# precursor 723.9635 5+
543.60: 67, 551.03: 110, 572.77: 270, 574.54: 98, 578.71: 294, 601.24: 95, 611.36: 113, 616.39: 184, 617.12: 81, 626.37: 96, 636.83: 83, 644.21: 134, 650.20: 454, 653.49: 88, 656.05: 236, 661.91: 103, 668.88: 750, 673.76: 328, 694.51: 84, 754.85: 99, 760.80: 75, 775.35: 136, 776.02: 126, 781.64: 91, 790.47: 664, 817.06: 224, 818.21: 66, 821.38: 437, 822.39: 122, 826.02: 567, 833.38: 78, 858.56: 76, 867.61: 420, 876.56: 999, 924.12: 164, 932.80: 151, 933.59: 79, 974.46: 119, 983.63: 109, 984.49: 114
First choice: IIRQEEGLHAGTMLTTLTAQDPDRYM[Oxidation]QQNIR
Conf.: fairly confident
Chemical formula: C152H251N47O51S2
Mass error: -3.4 ppm
Backbone bonds with an ion: 5 of 30
Observed mass: 3614.781 Da
Assigned peaks: 668.88 y10 2+, 790.47 y12 2+, 574.54 b10 2+, 653.49 b12 2+, 876.56 b16 2+, 760.80 b21 3+, 867.61 b16-H2O 2+, 826.02 b15 2+ or y13 2+, 924.12 b17-H2O 2+ or y15-H2O 2+, 983.63 y16 2+ or b18 2+

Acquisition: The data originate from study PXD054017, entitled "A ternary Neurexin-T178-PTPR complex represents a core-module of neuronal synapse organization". Organisms in this study: Mus musculus and Rattus norvegicus. Digest: trypsin. Fragmentation was carried out by CID. Fragment masses are of low resolution, good to about 0.5 m/z.